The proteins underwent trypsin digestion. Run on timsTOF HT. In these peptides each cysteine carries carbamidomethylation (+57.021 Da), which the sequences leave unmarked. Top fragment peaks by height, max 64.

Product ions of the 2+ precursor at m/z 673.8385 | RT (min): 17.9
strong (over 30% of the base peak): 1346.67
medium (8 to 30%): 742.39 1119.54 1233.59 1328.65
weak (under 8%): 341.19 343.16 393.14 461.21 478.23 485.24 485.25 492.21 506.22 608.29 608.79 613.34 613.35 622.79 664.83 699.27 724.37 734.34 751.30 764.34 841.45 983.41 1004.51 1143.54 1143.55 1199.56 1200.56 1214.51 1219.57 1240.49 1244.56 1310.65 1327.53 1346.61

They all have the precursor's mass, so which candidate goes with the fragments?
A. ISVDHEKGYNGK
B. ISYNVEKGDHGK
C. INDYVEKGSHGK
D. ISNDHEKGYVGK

Select C (INDYVEKGSHGK). How many b and y ions does each candidate match? 3 for A, 5 for B, 13 for C and 3 for D.

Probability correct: 0.99
Peak assignments: 341.19 (y3), 485.24 (y5), 613.35 (y6), 742.39 (y7), 841.45 (y8), 1004.51 (y9), 1119.54 (y10), 1233.59 (y11), 343.16 (b3), 506.22 (b4), 734.34 (b6), 1143.54 (b10), 1200.56 (b11), 724.37 (y7-H2O), 608.29 (y11-H2O^2), 608.79 (y11-NH3^2), 478.23 (a4), 664.83 (p-H2O^2), 1346.67 (p), 393.14 (internal NDY), 492.21 (internal NDYV)